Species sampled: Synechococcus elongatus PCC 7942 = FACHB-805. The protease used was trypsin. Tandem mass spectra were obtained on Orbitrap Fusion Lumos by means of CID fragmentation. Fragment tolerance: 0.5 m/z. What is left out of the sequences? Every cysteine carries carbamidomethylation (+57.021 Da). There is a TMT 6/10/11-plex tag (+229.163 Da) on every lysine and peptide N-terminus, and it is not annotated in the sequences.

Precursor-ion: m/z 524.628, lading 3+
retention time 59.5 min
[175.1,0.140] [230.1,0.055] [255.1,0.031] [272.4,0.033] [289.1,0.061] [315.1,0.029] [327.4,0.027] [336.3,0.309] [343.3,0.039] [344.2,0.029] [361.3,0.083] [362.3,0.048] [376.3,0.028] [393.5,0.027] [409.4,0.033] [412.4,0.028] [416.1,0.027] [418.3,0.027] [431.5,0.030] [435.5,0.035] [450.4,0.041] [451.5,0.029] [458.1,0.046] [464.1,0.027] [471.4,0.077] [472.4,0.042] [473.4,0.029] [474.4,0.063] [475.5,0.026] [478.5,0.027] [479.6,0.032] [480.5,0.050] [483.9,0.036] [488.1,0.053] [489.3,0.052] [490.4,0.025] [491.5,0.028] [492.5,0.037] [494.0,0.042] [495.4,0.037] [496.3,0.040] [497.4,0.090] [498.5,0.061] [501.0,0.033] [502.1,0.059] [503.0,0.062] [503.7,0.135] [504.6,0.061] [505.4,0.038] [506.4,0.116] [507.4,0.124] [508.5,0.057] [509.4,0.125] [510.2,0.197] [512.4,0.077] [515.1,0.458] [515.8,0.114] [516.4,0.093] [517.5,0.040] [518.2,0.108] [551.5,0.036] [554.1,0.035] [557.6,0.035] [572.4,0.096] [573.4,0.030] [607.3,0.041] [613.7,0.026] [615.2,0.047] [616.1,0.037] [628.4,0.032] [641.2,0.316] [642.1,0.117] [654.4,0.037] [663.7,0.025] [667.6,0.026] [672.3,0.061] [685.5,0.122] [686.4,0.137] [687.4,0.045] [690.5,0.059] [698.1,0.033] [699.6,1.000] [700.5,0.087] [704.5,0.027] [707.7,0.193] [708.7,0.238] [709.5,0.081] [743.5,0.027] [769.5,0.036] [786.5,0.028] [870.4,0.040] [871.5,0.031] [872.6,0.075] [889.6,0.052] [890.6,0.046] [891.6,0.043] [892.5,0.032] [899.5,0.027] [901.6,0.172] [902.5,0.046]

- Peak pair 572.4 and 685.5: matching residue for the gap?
  The observed gap, 113.1, agrees with the residue mass of leucine or isoleucine (L/I), 113.1.

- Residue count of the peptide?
  The peptide is 12 residues long.

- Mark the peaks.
  175.1 y1, 336.3 y6++, 343.3 b1, 497.4 y5-H2O, 515.1 y5, 572.4 b3, 573.4 b3 M+1, 685.5 b4, 699.6 b11++, 901.6 b6, 902.5 b6 M+1

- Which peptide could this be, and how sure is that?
  LQTITDRPAGDR (confidence 0.99)

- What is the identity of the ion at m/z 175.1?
  The peak at m/z 175.1 comes from y1, that is, the last residue (R), charge 1+.

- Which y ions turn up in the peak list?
  y1, y5 and y6.